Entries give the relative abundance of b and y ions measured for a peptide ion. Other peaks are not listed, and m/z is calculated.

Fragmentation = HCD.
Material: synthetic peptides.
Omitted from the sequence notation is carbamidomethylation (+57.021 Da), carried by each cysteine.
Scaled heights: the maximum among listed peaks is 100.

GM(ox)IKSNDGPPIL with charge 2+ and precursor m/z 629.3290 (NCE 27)
x=819.37 y=100 [b8];
x=458.71 y=80 [b9++];
x=507.24 y=70 [b10++];
x=439.29 y=37 [y4];
x=342.24 y=26 [y3];
x=205.06 y=23 [b2];
x=410.19 y=20 [b8++];
x=916.42 y=20 [b9];
x=563.78 y=16 [b11++];
x=762.35 y=15 [b7];
x=940.51 y=14 [y9];
x=318.15 y=12 [b3];
x=1053.59 y=12 [y10];
x=1126.56 y=8 [b11];
x=496.31 y=7 [y5];
x=647.32 y=4 [b6];
x=812.41 y=4 [y8];
x=132.10 y=3 [y1];
x=446.24 y=3 [b4];
x=611.34 y=3 [y6];
x=533.28 y=2 [b5];
x=381.68 y=2 [b7++];
x=245.19 y=1 [y2];
x=1013.47 y=1 [b10]

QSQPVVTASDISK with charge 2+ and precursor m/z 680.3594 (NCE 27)
x=1016.56 y=100 [y10];
x=721.37 y=39 [y7];
x=820.44 y=31 [y8];
x=508.78 y=27 [y10++];
x=344.16 y=19 [b3];
x=620.33 y=11 [y6];
x=216.10 y=8 [b2];
x=919.51 y=7 [y9];
x=234.14 y=6 [y2];
x=1144.62 y=6 [y11];
x=549.29 y=5 [y5];
x=572.81 y=3 [y11++];
x=347.23 y=3 [y3];
x=1231.65 y=2 [y12];
x=462.26 y=2 [y4];
x=147.11 y=2 [y1];
x=540.28 y=2 [b5];
x=639.35 y=1 [b6];
x=1213.61 y=1 [b12];
x=460.26 y=1 [y9++]

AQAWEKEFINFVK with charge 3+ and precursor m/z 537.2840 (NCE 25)
x=705.87 y=100 [y11++];
x=200.10 y=22 [b2];
x=670.36 y=18 [y10++];
x=507.29 y=5 [y4];
x=271.14 y=5 [b3];
x=769.90 y=4 [y12++];
x=620.38 y=4 [y5];
x=577.32 y=4 [y9++];
x=767.45 y=4 [y6];
x=896.49 y=3 [y7];
x=147.11 y=2 [y1];
x=512.79 y=2 [y8++];
x=1024.58 y=2 [y8];
x=843.40 y=2 [b7];
x=1153.63 y=1 [y9];
x=990.47 y=1 [b8];
x=422.20 y=1 [b7++];
x=246.18 y=1 [y2];
x=393.25 y=1 [y3];
x=384.23 y=1 [y6++];
x=586.26 y=1 [b5];
x=457.22 y=1 [b4];
x=495.74 y=1 [b8++];
x=310.69 y=1 [y5++];
x=609.30 y=1 [b10++]

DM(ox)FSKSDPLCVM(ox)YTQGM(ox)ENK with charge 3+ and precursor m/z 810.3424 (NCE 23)
x=722.30 y=100 [b12++];
x=722.31 y=100 [y6];
x=986.42 y=80 [y8];
x=1133.46 y=78 [y9];
x=823.36 y=71 [y7];
x=599.25 y=63 [b10++];
x=696.78 y=52 [y11++];
x=801.85 y=52 [y13++];
x=1037.46 y=48 [b9];
x=648.78 y=47 [b11++];
x=594.26 y=46 [y5];
x=616.77 y=32 [y10++];
x=567.23 y=31 [y9++];
x=827.32 y=30 [b7];
x=1232.53 y=30 [y10];
x=854.36 y=29 [b14++];
x=263.07 y=25 [b2];
x=1197.49 y=25 [b10];
x=803.83 y=22 [b13++];
x=1083.98 y=21 [y18++];
x=1296.56 y=18 [b11];
x=462.69 y=17 [b8++];
x=261.16 y=16 [y2];
x=1392.56 y=14 [y11];
x=918.39 y=13 [b15++];
x=519.23 y=8 [b9++];
x=147.11 y=8 [y1];
x=390.20 y=7 [y3];
x=410.14 y=6 [b3];
x=946.90 y=5 [b16++];
x=537.23 y=5 [y4];
x=493.72 y=5 [y8++];
x=1010.44 y=5 [y17++]

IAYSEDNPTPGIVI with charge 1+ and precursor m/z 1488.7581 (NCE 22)
x=991.44 y=100 [b9];
x=1258.59 y=76 [b12];
x=696.43 y=69 [y7];
x=1357.66 y=41 [b13];
x=498.33 y=36 [y5];
x=793.34 y=17 [b7];
x=810.47 y=14 [y8];
x=1145.51 y=11 [b11];
x=1141.57 y=7 [y11];
x=890.39 y=7 [b8];
x=1304.64 y=6 [y12]

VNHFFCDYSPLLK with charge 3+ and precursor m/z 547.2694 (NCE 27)
x=557.37 y=100 [y5];
x=835.46 y=84 [y7];
x=470.33 y=83 [y4];
x=720.43 y=68 [y6];
x=920.37 y=53 [b7];
x=645.31 y=48 [b5];
x=645.32 y=48 [y10++];
x=498.25 y=43 [b4];
x=498.25 y=43 [y8++];
x=460.69 y=43 [b7++];
x=260.20 y=21 [y2];
x=770.87 y=21 [y12++];
x=995.49 y=19 [y8];
x=147.11 y=16 [y1];
x=351.18 y=15 [b3];
x=235.67 y=15 [y4++];
x=279.19 y=12 [y5++];
x=805.35 y=11 [b6];
x=585.74 y=7 [b9++];
x=403.18 y=7 [b6++];
x=373.28 y=6 [y3];
x=1083.44 y=6 [b8];
x=1170.47 y=3 [b9];
x=713.84 y=3 [y11++];
x=542.22 y=3 [b8++];
x=360.72 y=3 [y6++];
x=634.26 y=3 [b10++];
x=323.16 y=2 [b5++];
x=1289.62 y=2 [y10];
x=214.12 y=2 [b2];
x=690.81 y=2 [b11++]

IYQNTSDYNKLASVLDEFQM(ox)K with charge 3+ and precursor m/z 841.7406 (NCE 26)
x=926.43 y=100 [y7];
x=813.34 y=94 [y6];
x=1060.00 y=93 [y18++];
x=1115.54 y=65 [b19++];
x=1112.53 y=65 [y9];
x=1124.03 y=64 [y19++];
x=277.15 y=58 [b2];
x=952.46 y=54 [y16++];
x=1183.57 y=45 [y10];
x=698.32 y=37 [y5];
x=405.21 y=36 [b3];
x=1002.98 y=35 [y17++];
x=1205.57 y=33 [y20++];
x=1051.51 y=32 [b18++];
x=569.28 y=25 [y4];
x=294.15 y=22 [y2];
x=1025.50 y=21 [y8];
x=851.43 y=14 [y14++];
x=620.30 y=14 [b5];
x=749.86 y=14 [b13++];
x=1296.65 y=13 [y11];
x=908.94 y=13 [y15++];
x=706.35 y=12 [b12++];
x=614.29 y=11 [b10++];
x=422.21 y=10 [y3];
x=1411.69 y=10 [b12];
x=519.26 y=10 [b4];
x=463.72 y=9 [y7++];
x=670.83 y=9 [b11++];
x=769.90 y=8 [y13++];
x=147.11 y=8 [y1];
x=1227.56 y=8 [b10];
x=822.36 y=8 [b7];
x=712.88 y=7 [y12++];
x=1099.47 y=7 [b9];
x=799.40 y=6 [b14++];
x=1340.65 y=5 [b11];
x=985.43 y=5 [b8];
x=707.34 y=5 [b6];
x=977.97 y=3 [b17++];
x=513.25 y=3 [y8++];
x=913.45 y=3 [b16++];
x=855.94 y=2 [b15++];
x=556.77 y=2 [y9++];
x=1498.72 y=2 [b13];
x=1597.79 y=2 [b14];
x=1424.75 y=2 [y12]

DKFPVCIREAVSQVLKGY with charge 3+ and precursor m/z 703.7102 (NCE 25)
x=859.97 y=100 [y15++];
x=933.50 y=53 [y16++];
x=391.20 y=26 [b3];
x=244.13 y=23 [b2];
x=182.08 y=16 [y1];
x=871.97 y=12 [b15++];
x=815.42 y=9 [b14++];
x=367.20 y=6 [y3];
x=964.55 y=5 [y9];
x=239.10 y=3 [y2];
x=794.44 y=3 [y7];
x=765.89 y=3 [b13++];
x=480.28 y=3 [y4];
x=761.91 y=3 [y13++];
x=936.01 y=2 [b16++]

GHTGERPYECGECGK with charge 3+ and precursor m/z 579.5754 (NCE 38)
x=195.09 y=100 [b2];
x=364.16 y=34 [y3];
x=204.13 y=29 [y2];
x=771.82 y=25 [y13++];
x=721.30 y=16 [y12++];
x=147.11 y=15 [y1];
x=296.14 y=10 [b3];
x=550.23 y=9 [y5];
x=710.26 y=8 [y6];
x=1099.42 y=7 [y9];
x=839.30 y=4 [y7];
x=628.26 y=3 [y10++];
x=493.21 y=3 [y4];
x=594.25 y=3 [b10++];
x=622.76 y=2 [b11++];
x=687.28 y=2 [b12++];
x=1002.37 y=2 [y8];
x=692.78 y=1 [y11++];
x=767.30 y=1 [b13++];
x=638.30 y=1 [b6];
x=1027.46 y=1 [b9];
x=514.23 y=1 [b9++];
x=795.81 y=1 [b14++];
x=1244.51 y=1 [b11];
x=1373.55 y=1 [b12];
x=319.65 y=1 [b6++];
x=449.71 y=1 [b8++];
x=482.20 y=1 [b5];
x=355.63 y=1 [y6++];
x=898.42 y=1 [b8]

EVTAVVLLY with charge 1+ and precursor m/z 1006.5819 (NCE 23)
x=712.42 y=100 [b7];
x=599.34 y=71 [b6];
x=825.51 y=70 [b8];
x=500.27 y=45 [b5];
x=401.20 y=11 [b4];
x=507.32 y=5 [y4];
x=295.17 y=2 [y2];
x=606.39 y=2 [y5];
x=408.25 y=1 [y3];
x=330.17 y=1 [b3];
x=778.47 y=1 [y7];
x=677.42 y=1 [y6];
x=229.12 y=1 [b2]

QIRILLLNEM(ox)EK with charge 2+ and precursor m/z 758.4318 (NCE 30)
x=147.11 y=100 [y1];
x=850.59 y=89 [b7];
x=1093.67 y=83 [b9];
x=276.16 y=76 [y2];
x=737.50 y=72 [b6];
x=423.19 y=59 [y3];
x=964.63 y=50 [b8];
x=666.28 y=38 [y5];
x=624.42 y=37 [b5];
x=779.36 y=33 [y6];
x=547.34 y=32 [b9++];
x=1240.71 y=27 [b10];
x=552.23 y=24 [y4];
x=1369.75 y=24 [b11];
x=892.44 y=22 [y7];
x=398.25 y=19 [b3];
x=511.34 y=14 [b4];
x=637.86 y=7 [y10++];
x=1118.61 y=6 [y9];
x=482.82 y=6 [b8++];
x=1005.53 y=5 [y8];
x=620.86 y=5 [b10++];
x=685.38 y=5 [b11++];
x=694.40 y=4 [y11++];
x=242.15 y=4 [b2]

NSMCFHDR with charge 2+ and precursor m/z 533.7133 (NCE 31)
x=734.30 y=100 [y5];
x=865.34 y=58 [y6];
x=574.27 y=54 [y4];
x=476.69 y=52 [y7++];
x=175.12 y=38 [y1];
x=202.08 y=38 [b2];
x=433.18 y=32 [y6++];
x=427.20 y=31 [y3];
x=290.15 y=20 [y2];
x=367.66 y=15 [y5++];
x=333.12 y=13 [b3];
x=892.31 y=3 [b7];
x=493.15 y=2 [b4];
x=777.28 y=2 [b6]